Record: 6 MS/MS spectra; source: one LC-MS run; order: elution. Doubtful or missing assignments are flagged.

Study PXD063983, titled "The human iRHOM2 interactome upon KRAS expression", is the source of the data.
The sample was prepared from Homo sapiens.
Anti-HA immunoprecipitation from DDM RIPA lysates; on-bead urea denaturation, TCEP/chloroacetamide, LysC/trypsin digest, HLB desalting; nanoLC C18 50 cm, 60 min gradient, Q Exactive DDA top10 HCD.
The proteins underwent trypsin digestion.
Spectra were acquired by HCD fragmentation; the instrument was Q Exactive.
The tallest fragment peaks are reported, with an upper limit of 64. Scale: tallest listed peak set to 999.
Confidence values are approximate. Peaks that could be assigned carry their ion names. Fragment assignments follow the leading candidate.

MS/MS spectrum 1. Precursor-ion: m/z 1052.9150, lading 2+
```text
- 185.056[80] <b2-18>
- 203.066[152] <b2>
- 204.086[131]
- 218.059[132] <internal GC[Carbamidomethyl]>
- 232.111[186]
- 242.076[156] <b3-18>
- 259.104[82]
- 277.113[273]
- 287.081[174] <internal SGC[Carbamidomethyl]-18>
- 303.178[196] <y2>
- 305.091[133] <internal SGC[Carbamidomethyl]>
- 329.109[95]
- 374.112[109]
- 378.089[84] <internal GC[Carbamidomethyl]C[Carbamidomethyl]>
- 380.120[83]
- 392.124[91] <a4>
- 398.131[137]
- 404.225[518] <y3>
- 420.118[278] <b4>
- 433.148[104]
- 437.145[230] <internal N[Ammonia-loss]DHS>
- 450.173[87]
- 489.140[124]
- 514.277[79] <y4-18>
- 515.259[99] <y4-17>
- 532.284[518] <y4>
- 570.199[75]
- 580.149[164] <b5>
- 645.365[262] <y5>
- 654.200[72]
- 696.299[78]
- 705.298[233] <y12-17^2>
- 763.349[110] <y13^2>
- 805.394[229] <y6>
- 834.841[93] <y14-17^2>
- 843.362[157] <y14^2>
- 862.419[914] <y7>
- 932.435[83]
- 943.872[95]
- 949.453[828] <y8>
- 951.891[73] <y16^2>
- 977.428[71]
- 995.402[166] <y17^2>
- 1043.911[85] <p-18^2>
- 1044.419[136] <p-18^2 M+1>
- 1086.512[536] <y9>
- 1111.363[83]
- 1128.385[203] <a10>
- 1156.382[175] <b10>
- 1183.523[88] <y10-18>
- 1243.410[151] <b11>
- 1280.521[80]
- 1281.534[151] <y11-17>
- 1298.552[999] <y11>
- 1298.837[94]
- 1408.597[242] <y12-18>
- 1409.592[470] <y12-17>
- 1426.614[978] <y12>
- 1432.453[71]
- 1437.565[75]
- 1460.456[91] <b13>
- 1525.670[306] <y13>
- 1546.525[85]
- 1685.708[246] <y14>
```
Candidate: DSGC[Carbamidomethyl]C[Carbamidomethyl]VQN[Ammonia-loss]DHSGC[Carbamidomethyl]IQTQR
Conf.: 75%
Could also be: none close

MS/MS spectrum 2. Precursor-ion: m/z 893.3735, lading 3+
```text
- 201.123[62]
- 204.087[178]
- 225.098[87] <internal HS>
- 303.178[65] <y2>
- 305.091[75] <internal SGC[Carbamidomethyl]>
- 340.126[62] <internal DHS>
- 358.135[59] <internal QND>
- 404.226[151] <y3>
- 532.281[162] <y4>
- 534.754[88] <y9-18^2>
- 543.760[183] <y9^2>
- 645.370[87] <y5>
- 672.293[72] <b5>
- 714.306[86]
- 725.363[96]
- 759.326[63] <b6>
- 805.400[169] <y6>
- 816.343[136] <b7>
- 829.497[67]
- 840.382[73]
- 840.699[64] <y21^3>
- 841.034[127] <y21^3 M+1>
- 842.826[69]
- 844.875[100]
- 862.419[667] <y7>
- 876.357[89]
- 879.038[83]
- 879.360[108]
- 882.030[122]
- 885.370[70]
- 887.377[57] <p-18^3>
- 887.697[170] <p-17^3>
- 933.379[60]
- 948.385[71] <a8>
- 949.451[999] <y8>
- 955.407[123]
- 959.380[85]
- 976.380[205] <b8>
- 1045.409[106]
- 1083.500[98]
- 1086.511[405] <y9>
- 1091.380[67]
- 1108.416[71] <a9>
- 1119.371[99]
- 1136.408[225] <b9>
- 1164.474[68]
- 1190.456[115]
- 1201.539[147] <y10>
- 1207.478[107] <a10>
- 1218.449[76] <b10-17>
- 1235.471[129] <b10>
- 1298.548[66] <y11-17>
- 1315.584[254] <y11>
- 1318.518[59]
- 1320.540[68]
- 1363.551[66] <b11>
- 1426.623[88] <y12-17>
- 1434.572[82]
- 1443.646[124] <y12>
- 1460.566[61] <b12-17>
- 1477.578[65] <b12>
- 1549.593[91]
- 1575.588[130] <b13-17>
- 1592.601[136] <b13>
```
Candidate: [Carbamyl]-DLERDSGC[Carbamidomethyl]C[Carbamidomethyl]VQNDHSGC[Carbamidomethyl]IQTQR
Conf.: 80%
Could also be: none close

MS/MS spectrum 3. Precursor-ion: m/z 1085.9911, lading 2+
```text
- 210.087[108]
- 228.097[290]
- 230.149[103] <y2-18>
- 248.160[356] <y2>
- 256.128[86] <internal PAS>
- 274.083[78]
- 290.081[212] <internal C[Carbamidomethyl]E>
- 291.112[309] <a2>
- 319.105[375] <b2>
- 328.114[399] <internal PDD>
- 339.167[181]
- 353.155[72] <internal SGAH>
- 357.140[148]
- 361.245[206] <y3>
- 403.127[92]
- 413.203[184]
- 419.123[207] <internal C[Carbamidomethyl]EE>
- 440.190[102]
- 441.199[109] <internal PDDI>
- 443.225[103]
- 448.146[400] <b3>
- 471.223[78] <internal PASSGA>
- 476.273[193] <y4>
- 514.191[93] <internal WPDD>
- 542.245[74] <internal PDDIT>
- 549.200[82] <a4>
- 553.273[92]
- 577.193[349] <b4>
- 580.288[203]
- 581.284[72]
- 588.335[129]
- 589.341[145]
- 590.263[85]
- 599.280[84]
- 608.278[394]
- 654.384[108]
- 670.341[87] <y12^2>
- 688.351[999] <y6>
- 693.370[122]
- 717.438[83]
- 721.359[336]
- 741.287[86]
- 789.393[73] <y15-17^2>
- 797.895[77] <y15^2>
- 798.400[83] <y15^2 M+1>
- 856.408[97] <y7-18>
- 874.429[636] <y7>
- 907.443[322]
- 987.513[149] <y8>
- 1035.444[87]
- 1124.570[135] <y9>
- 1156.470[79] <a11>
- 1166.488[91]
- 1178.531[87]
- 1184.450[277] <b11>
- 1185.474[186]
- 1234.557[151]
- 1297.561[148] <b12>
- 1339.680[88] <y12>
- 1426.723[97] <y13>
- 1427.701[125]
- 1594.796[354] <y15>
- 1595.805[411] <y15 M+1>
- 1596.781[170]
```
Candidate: [Carbamidomethyl]-TC[Carbamidomethyl]EEPASSGAHIWPDDITK
Conf.: 90%
Could also be: none close
Chemical formula: C92H139N25O34S
Matched intensity: 63%
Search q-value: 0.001
Source protein: Inactive rhomboid protein 2 (RHBDF2, Q6PJF5)
Position in protein: 555-573

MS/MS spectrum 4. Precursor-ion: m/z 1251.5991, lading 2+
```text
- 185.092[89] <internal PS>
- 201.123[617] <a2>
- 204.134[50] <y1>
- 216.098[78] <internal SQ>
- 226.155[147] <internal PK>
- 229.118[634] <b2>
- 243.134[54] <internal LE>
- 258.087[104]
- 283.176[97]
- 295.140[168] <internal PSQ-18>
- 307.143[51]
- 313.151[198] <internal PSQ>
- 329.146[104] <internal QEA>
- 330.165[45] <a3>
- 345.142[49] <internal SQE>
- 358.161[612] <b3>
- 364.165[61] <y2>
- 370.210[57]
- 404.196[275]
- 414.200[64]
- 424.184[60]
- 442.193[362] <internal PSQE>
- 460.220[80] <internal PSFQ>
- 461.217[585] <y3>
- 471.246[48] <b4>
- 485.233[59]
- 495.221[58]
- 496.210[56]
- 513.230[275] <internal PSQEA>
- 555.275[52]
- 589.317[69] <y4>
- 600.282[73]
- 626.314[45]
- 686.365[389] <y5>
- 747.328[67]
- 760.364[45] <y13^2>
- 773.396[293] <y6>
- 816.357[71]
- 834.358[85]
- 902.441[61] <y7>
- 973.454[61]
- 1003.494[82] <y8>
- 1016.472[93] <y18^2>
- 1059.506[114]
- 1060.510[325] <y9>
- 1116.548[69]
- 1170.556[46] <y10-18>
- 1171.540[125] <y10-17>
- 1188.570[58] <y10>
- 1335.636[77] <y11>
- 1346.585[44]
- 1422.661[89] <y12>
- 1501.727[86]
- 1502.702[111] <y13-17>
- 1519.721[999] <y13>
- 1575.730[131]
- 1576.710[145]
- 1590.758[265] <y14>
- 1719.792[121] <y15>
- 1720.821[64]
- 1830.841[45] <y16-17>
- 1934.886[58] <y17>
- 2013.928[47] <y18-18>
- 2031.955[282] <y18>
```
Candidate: DLELPSQEAPSFQGTESPKPC[Carbamidomethyl]K[Carbamidomethyl]
Conf.: 50%
Could also be: DLELPSQEAPSFQGTESPK[Carbamidomethyl]PC[Carbamidomethyl]K (confidence 20%)
These differ only in where the modification sits.

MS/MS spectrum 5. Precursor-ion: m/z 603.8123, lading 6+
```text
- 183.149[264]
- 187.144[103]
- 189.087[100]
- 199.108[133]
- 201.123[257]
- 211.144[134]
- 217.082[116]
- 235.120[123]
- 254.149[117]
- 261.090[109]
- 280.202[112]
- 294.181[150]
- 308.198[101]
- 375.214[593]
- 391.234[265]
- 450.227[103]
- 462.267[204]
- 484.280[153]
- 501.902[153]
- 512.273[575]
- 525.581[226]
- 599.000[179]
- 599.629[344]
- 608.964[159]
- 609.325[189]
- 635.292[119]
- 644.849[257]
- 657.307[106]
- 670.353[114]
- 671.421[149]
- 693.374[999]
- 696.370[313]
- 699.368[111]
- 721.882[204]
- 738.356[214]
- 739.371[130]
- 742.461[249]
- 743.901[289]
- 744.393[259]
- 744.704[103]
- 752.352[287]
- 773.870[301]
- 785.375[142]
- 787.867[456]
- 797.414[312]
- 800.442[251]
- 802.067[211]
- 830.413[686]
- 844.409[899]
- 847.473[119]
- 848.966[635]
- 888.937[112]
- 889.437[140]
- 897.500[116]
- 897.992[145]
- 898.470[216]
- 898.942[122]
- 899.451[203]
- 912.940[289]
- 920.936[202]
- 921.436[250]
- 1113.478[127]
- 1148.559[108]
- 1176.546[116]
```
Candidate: unknown

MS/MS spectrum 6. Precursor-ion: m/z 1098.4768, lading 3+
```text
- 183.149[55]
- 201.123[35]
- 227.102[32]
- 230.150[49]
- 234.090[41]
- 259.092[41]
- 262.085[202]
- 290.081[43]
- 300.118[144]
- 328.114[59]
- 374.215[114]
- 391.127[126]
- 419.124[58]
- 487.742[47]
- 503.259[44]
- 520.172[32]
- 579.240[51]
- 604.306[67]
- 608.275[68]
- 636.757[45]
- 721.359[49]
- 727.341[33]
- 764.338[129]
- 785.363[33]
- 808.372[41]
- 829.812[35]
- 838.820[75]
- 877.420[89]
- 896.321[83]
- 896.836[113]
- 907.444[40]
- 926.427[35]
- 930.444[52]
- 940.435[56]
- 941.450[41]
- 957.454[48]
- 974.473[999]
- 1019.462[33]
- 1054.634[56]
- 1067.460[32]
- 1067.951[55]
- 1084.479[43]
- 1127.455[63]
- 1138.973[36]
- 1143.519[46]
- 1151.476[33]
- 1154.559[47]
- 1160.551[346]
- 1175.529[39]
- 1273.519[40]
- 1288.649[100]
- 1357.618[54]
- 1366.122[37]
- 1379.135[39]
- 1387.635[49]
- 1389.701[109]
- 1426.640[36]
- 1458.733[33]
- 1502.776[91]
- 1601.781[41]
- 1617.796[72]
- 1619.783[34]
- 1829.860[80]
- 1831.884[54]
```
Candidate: no reliable match